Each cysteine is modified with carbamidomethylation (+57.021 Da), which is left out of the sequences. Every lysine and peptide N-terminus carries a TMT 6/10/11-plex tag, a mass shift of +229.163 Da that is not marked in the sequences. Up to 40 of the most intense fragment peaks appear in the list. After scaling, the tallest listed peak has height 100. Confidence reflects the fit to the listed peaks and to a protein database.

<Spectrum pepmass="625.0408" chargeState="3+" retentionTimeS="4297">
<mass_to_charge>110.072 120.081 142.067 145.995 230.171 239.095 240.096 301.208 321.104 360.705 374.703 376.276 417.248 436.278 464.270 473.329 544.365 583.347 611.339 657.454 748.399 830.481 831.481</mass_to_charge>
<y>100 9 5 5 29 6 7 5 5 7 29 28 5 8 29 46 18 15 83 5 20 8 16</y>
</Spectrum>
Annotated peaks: immonium H 110.072, immonium F 120.081, tag ion 230.171, b1+ 301.208, b4++ 374.703, y1+ 376.276, a2+ 436.278, b2+ 464.270, y2+ 473.329, y3+ 544.365, a3+ 583.347, b3+ 611.339, y4+ 657.454, b4+ 748.399
First choice: AYFHLLNQIAPK
Probability correct: 0.99
Modified residues: only the fixed ones | Intensity explained: 87% | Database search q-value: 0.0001 | Protein's organism: Danio rerio | Precursor neutral mass: 1872.101 Da | Stretches of unproven order: L5-Q8

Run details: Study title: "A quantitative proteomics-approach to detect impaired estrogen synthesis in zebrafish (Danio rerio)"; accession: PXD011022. The biological source of the sample is Danio rerio. Experimental condition: material: liver; time: 21 days exposure. Enzymatic digestion was performed using trypsin. Source instrument: Q Exactive.